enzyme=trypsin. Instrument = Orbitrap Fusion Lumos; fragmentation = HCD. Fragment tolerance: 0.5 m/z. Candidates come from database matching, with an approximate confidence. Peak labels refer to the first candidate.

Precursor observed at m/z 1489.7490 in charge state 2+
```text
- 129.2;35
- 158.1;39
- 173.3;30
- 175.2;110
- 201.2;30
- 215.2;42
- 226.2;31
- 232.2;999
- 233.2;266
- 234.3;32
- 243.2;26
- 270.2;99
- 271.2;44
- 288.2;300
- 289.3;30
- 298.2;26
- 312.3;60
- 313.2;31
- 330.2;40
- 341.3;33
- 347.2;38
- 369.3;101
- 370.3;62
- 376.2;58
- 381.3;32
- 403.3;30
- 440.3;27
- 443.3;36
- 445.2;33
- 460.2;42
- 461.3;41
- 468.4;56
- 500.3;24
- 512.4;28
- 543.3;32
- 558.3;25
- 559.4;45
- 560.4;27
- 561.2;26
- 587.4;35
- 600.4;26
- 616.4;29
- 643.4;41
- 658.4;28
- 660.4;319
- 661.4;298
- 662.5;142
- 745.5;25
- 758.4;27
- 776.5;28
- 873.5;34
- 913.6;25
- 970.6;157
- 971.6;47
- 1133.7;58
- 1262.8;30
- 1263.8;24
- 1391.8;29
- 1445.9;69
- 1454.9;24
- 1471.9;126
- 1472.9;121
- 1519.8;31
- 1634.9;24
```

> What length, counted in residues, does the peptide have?
25 amino acid residues.

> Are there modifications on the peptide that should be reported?
The answer is yes: oxidation on M2.

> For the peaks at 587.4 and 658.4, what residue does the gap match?
Delta = 71.0; match: alanine (A) (residue mass 71.0).

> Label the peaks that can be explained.
mz,ion
175.2,y1
288.2,y2
403.3,y3
587.4,y5
658.4,y6
745.5,y7
873.5,y8
970.6,y9
1133.7,y10
1262.8,y11
1391.8,y12
1519.8,y13
1634.9,y14
376.2,b3
158.1,y1-NH3
270.2,y2-H2O
243.2,b2-H2O
558.3,b5-H2O
913.6,b8-H2O
971.6,y9 isotope
1263.8,y11 isotope

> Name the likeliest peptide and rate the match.
1. LM[Oxidation]DLSINKNWIDKEEYPQSAAIDLR, probability 0.99